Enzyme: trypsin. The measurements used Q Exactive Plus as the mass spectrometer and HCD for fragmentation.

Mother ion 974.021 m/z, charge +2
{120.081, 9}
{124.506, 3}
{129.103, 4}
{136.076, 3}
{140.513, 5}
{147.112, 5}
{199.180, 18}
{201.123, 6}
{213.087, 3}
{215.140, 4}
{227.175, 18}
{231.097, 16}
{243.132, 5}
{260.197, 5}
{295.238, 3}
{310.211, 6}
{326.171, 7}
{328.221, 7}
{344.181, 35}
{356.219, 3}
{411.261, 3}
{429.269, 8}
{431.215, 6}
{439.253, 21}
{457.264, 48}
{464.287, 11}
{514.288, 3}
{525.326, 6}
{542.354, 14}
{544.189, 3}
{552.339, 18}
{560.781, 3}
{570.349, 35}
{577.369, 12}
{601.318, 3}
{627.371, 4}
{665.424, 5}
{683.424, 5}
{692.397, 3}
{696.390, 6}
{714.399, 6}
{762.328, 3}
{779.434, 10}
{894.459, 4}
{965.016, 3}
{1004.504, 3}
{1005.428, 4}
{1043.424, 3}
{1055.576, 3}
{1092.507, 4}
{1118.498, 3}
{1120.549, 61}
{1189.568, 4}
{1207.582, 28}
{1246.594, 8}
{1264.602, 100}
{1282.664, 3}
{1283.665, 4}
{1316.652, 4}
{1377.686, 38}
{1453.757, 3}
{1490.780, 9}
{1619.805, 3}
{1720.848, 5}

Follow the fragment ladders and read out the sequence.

The neutral mass calculated from the precursor m/z 974.021 and charge 2+ is 1946.027 Da.

The y series goes from the C-terminus, and its starting value is water plus a proton (19.018):
y1 147.112: +128.094 = K
y2 260.197: +113.085 = L/I
y4 464.287: +204.090 = a gap that fits F + G (order open)
y5 577.369: +113.082 = L/I
y6 692.397: +115.028 = D
y7 779.434: +87.037 = S
y8 894.459: +115.025 = D
y10 1120.549: +226.090 = a gap that fits E + P (order open)
y11 1207.582: +87.033 = S
y12 1264.602: +57.020 = G
y13 1377.686: +113.084 = L/I
y14 1490.780: +113.094 = L/I
y15 1619.805: +129.025 = E
y16 1720.848: +101.043 = T
Gap between the last y ion and the whole peptide (MH+): 226.19 = possibly L/I + L/I

Beginning at a proton (1.007), read the b ions from the N-terminus:
b2 227.175: +226.168 = possibly L/I + L/I
b3 328.221: +101.046 = T
b4 457.264: +129.043 = E
b5 570.349: +113.085 = L/I
b6 683.424: +113.075 = L/I

These steps get as far as <gap 226.168>TELLGS<gap 226.090>DSDL<gap 204.090>LK, leaving the gaps open. Read L as L or I.

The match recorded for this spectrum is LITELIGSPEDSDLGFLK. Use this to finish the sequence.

- LI: calculated 226.168, observed 226.168
- PE: calculated 226.095, observed 226.090
- GF: calculated 204.090, observed 204.090
Total: 1946.025 Da calculated, 1946.027 Da from the precursor.

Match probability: 0.99
Fragment ions: y(12) 1264.602, y(10) 1120.549, b(4) 457.264, y(13) 1377.686, b(5) 570.349, internal ITE 344.181, y(11) 1207.582, b(4)-18 439.253, b(5)-18 552.339, b(2) 227.175, a(2) 199.180, internal TE 231.097, a(5) 542.354, y(5) 577.369, y(4) 464.287, y(7) 779.434, y(14) 1490.780, imm F 120.081, a(4) 429.269, y(12)-18 1246.594, b(3) 328.221, internal ITE-18 326.171, b(3)-18 310.211, y(16) 1720.848, internal EL 243.132, b(6) 683.424, y(1) 147.112, b(6)-18 665.424, y(2) 260.197, internal IT 215.140, y(8) 894.459, y(11)-18 1189.568, y(1)-18 129.103, internal PEDSD 544.189, y(6) 692.397, precursor-18^2 965.016, y(15) 1619.805, internal ELI 356.219, y(10)^2 560.781, internal TE-18 213.087